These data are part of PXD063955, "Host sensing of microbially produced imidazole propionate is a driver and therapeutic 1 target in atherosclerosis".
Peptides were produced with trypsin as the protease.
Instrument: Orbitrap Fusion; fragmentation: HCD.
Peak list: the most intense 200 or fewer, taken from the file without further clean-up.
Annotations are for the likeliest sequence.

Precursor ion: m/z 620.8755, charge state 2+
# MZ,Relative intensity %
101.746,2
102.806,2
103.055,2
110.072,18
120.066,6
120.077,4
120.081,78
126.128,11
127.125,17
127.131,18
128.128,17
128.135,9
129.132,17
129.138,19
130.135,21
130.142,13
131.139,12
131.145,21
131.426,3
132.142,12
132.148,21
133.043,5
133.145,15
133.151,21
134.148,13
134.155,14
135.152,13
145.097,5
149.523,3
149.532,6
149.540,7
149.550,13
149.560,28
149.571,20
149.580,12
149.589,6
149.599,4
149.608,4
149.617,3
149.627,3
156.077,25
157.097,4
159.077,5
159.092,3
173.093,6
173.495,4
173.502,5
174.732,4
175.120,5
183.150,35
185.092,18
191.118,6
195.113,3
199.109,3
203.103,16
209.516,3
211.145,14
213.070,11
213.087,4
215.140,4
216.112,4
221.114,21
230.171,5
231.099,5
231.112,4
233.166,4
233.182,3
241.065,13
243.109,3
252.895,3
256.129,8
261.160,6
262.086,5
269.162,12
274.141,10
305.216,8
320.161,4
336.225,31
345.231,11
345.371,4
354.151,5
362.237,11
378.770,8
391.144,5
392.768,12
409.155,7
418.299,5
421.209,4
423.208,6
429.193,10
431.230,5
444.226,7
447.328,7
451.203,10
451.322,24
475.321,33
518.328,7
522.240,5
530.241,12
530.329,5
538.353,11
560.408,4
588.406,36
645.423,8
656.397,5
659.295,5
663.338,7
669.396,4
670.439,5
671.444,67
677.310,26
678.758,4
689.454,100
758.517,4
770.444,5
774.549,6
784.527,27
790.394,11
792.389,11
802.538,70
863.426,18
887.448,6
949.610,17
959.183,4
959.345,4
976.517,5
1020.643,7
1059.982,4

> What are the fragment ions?
y1: 120.066
y2: 221.114
b1: 362.237
b2: 475.321
b3: 588.406
b4: 689.454
b5: 802.538
b6: 949.610
b7: 1020.643
y2-18: 203.103
y3-18: 274.141
y4-18: 421.209
b4-18: 671.444
b5-18: 784.527
a2: 447.328
a3: 560.408
internal-AT-28: 145.097
internal-AT: 173.093
internal-LT: 215.140
internal-LF-28: 233.166
internal-LF: 261.160
internal-FAT: 320.161
imm. F: 120.081
intact tag: 305.216
reporter ion: 126.128
reporter ion: 127.125
reporter ion: 127.131
reporter ion: 128.128
reporter ion: 128.135
reporter ion: 129.132
reporter ion: 129.138
reporter ion: 130.135
reporter ion: 130.142
reporter ion: 131.139
reporter ion: 131.145
reporter ion: 132.142
reporter ion: 132.148
reporter ion: 133.145
reporter ion: 133.151
reporter ion: 134.148
reporter ion: 134.155
reporter ion: 135.152

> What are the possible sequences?
(tmtpro)-GLLTLFATT, probability 99%

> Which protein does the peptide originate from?
Dolichol-phosphate mannosyltransferase subunit 1 (Dpm1, O70152), residues 252 to 260.

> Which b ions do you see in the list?
b1, b2, b3, b4, b5, b6 and b7.

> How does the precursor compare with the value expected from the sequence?
-2.8 ppm, based on a calculated m/z of 620.8772.

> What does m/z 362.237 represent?
At m/z 362.237 the ion is b1, which denotes the first residue (G), charge 1+.